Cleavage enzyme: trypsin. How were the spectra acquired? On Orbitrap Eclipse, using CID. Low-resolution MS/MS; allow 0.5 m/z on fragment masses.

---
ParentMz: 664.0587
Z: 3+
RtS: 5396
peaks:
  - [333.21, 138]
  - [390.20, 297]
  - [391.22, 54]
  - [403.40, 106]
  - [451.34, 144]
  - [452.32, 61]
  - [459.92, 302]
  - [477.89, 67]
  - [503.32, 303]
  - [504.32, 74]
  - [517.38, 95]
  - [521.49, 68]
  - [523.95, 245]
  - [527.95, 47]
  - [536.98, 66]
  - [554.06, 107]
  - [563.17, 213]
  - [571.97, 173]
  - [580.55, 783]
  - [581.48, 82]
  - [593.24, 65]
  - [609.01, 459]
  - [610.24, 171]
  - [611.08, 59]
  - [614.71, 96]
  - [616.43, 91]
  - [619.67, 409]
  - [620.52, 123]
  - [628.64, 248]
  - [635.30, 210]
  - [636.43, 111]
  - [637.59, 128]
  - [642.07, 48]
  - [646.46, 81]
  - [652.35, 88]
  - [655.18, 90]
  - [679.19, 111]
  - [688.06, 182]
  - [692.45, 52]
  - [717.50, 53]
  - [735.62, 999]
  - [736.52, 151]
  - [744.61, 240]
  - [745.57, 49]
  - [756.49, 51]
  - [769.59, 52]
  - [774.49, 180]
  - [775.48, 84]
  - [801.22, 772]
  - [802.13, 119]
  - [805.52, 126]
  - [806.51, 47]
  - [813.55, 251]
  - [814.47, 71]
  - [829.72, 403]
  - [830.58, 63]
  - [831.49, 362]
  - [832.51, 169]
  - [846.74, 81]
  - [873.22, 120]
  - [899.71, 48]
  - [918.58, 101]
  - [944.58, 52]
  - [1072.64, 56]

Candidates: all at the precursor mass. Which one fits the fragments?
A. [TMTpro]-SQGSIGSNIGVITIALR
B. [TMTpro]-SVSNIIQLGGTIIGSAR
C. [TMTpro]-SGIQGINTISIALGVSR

B

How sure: 99%
Annotated peaks: 333.21 (y3 +SAR) | 390.20 (y4 +G) | 503.32 (y5 +I) | 616.43 (y6 +I) | 717.50 (y7 +T) | 774.49 (y8 +G) | 831.49 (y9 +G) | 944.58 (y10 +L) | 1072.64 (y11 +Q) | 536.98 (y11^2) | 593.24 (y12^2 +I) | 692.45 (b4) | 805.52 (b5 +I) | 918.58 (b6 +I) | 459.92 (b6^2) | 580.55 (b8^2 +QL) | 609.01 (b9^2 +G) | 637.59 (b10^2 +G) | 688.06 (b11^2 +T) | 744.61 (b12^2 +I) | 801.22 (b13^2 +I) | 829.72 (b14^2 +G) | 873.22 (b15^2 +S) | 756.49 (y8-18) | 527.95 (y11-18^2) | 735.62 (b12-18^2) | 899.71 (b16-18^2) | 391.22 (y4 iso1) | 504.32 (y5 iso1) | 775.48 (y8 iso1) | 806.51 (b5 iso1) | 832.51 (y9 iso1)